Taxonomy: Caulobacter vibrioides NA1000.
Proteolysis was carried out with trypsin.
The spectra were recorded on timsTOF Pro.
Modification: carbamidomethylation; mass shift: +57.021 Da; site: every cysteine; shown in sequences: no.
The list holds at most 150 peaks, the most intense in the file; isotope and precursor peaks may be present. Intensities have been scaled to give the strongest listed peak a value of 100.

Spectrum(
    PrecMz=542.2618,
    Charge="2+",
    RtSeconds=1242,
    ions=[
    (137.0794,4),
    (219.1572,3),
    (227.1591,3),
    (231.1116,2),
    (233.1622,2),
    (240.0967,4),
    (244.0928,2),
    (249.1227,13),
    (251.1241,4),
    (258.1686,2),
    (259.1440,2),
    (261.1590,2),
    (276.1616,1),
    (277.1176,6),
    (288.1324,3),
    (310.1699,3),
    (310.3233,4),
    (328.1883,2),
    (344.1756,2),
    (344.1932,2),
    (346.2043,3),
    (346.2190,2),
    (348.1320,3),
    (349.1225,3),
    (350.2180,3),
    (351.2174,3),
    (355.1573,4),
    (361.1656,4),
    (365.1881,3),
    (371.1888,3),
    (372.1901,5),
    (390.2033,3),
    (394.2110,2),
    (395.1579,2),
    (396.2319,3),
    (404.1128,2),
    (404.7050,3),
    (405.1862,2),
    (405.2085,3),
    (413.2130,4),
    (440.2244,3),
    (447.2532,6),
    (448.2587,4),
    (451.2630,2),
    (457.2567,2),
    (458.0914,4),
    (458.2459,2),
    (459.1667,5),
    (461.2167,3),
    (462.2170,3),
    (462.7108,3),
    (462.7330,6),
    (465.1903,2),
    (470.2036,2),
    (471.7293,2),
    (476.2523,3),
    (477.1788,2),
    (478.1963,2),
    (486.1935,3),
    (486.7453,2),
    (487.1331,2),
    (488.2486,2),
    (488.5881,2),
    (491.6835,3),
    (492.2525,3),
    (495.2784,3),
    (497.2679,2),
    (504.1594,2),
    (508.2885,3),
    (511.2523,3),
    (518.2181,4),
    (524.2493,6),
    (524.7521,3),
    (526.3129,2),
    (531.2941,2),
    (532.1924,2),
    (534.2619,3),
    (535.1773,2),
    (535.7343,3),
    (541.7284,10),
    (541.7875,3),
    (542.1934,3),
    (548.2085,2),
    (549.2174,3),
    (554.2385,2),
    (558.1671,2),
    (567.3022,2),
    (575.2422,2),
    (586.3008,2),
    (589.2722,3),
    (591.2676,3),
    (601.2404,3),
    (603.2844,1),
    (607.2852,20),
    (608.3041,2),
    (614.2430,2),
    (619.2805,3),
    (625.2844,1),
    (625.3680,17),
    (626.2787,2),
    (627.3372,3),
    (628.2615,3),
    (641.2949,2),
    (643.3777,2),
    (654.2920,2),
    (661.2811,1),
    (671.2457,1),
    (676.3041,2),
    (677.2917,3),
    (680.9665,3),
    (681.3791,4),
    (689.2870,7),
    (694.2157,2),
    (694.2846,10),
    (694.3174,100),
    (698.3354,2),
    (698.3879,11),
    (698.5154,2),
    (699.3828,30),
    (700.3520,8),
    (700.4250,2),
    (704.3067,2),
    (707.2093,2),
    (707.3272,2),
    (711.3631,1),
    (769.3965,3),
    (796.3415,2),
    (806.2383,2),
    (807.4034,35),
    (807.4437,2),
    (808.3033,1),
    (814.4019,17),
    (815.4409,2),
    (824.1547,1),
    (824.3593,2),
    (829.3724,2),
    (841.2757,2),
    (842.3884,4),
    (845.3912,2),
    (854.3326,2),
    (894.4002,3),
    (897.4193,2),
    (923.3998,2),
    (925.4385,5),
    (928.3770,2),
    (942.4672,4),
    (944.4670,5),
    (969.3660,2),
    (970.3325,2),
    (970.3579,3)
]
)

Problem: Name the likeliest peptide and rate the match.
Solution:
1) EFLSCTQAK	confident, 99%

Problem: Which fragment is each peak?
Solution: 249.1227 (a2) | 277.1176 (b2) | 346.2043 (y3) | 372.1901 (b3-H2O) | 390.2033 (b3) | 447.2532 (y4) | 448.2587 (y4 M+1) | 477.1788 (internal SCTQ) | 589.2722 (y5-H2O) | 607.2852 (y5) | 676.3041 (y6-H2O) | 677.2917 (y6-NH3) | 694.3174 (y6) | 807.4034 (y7)
Looks chimeric with: AAQDPAWTPK, 2+, precursor 542.77. Ions: 531.2941 (y4) | 699.3828 (y6) | 814.4019 (y7) | 942.4672 (y8)